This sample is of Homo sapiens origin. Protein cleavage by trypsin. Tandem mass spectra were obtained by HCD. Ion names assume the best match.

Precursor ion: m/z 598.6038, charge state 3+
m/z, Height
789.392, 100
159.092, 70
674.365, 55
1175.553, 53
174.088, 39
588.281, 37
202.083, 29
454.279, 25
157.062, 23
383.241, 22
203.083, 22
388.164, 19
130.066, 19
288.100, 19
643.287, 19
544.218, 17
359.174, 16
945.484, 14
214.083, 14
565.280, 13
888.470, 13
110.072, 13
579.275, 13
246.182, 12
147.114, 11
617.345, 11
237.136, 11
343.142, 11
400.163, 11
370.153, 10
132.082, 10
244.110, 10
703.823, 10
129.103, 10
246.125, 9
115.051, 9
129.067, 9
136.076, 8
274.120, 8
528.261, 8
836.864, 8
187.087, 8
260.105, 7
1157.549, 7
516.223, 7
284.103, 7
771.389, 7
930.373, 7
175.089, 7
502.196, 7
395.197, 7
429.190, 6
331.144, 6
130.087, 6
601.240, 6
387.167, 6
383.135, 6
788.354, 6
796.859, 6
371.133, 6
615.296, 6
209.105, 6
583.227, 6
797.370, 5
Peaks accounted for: 147.114 y1, 246.182 y2, 383.241 y3, 454.279 y4, 617.345 y5, 674.365 y6, 789.392 y7, 395.197 y7^2, 945.484 y9, 129.103 y1-H2O, 130.087 y1-NH3, 771.389 y7-H2O, 331.144 int. SWG, 429.190 int. GYAH, 110.072 imm. H, 136.076 imm. Y, 159.092 imm. W
Match: (+43.01)-N(+0.98)SWGSSWGVDGYAHVK [98%]
Elemental formula: C80H108N22O26 | Calculated mass: 1792.7805 Da | Error: +5.0 ppm | Matched intensity: 39% | Bonds covered: 8 of 15 | Taxon: Homo sapiens | Order not shown by the fragments: N1-W7, G8-V9